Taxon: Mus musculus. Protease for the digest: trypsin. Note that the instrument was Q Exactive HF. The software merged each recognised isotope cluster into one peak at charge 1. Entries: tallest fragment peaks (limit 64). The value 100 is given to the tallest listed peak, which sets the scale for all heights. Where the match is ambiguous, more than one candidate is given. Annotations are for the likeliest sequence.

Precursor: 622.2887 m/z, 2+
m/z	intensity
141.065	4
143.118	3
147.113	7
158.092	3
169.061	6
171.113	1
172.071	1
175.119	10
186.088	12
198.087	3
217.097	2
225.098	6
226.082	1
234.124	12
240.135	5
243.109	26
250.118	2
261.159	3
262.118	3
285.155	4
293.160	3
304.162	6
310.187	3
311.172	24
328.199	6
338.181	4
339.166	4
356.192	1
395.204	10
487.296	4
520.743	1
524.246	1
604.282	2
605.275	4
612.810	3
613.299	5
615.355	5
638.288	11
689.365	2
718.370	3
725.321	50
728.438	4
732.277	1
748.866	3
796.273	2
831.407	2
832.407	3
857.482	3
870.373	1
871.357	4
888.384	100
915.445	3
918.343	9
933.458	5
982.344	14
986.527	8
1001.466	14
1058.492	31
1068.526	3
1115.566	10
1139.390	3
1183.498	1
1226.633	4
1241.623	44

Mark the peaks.
175.119 (y1), 338.181 (y2), 395.204 (y3), 524.246 (y4), 638.288 (y5), 725.321 (y6), 888.384 (y7), 1001.466 (y8), 1058.492 (y9), 186.088 (b2), 243.109 (b3), 356.192 (b4), 870.373 (y7-H2O), 871.357 (y7-NH3), 520.743 (y9-H2O^2), 169.061 (b2-NH3), 225.098 (b3-H2O), 226.082 (b3-NH3), 339.166 (b4-NH3), 158.092 (a2), 328.199 (a4), 143.118 (GL-CO internal), 171.113 (GL internal), 172.071 (NG internal), 285.155 (NGL internal)

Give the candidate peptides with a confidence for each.
ANGLYSNEGYR, 99%

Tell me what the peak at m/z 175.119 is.
The peak at m/z 175.119 is the ion y1, which here means the last residue (R), charge 1+.